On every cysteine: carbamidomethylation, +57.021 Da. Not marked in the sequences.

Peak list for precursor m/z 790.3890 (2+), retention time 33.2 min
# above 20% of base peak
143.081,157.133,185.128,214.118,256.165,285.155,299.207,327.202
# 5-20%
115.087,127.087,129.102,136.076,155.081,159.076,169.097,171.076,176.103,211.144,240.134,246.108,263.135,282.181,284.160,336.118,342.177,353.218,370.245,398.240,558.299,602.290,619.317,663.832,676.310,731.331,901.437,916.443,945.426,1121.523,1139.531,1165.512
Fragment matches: 176.103 = y1 +R[+0.9840] | 263.135 = y2 +S | 619.317 = y5 +KNN | 185.128 = b2 +AL | 256.165 = b3 +A | 327.202 = b4 +A | 398.240 = b5 +A | 159.076 = y1-NH3 | 246.108 = y2-NH3 | 602.290 = y5-NH3 | 731.331 = y6-NH3 | 945.426 = y8-NH3 | 1165.512 = y10-NH3 | 157.133 = a2 | 299.207 = a4 | 370.245 = a5 | 115.087 = int(AA-CO) | 143.081 = int(AA) | 214.118 = int(AAA) | 336.118 = int(GYD) | 136.076 = imm(Y)
Top candidate: ALAAAGYDVEKNNSR[+0.9840]
P(correct): 0.90
Modifications: citrullination on R15
Mass error: -0.2 ppm
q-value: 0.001
Observed mass: 1578.763 Da
Residues whose order the peaks leave open: A1-L2, G6-E10, K11-N13

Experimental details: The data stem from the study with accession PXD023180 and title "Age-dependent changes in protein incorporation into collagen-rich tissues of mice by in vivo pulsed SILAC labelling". Biological source: Mus musculus. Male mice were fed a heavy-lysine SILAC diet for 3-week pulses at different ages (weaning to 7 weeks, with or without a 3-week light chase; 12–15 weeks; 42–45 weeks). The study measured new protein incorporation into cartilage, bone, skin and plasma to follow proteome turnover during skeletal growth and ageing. Sample details: treatment: pulsed SILAC heavy lysine diet. Protein cleavage by trypsin. Fragmentation technique: HCD.